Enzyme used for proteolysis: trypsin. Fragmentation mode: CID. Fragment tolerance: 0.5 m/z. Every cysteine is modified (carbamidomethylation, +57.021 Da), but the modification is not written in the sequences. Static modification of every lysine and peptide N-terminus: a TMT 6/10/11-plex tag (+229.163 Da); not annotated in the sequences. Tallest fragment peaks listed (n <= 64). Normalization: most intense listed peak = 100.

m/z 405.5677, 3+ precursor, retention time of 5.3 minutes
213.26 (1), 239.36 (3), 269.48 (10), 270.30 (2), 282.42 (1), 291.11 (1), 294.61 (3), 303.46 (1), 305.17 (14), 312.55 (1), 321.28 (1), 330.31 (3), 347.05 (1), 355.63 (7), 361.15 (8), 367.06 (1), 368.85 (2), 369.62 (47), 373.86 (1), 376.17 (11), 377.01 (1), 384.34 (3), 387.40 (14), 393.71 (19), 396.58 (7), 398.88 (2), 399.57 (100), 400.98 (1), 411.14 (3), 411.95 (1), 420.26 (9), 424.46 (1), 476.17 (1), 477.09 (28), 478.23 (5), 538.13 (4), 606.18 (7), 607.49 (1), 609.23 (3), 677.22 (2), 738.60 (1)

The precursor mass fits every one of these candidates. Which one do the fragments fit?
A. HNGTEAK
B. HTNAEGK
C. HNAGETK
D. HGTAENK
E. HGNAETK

Final answer: E, HGNAETK. b and y ion matches: 8 for A, 5 for B, 12 for C, 5 for D and 16 for E.

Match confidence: 99%
Interpreted peaks: 376.17 is y1+ | 477.09 is y2+ | 606.18 is y3+ | 396.58 is y5++ | 538.13 is b3+ | 269.48 is b3++ | 609.23 is b4+ | 305.17 is b4++ | 369.62 is b5++ | 420.26 is b6++ | 411.14 is b6-H2O++ | 387.40 is y5-H2O++ or y5-NH3++ | 399.57 is p-H2O+++ | 377.01 is y1+ isotope | 478.23 is y2+ isotope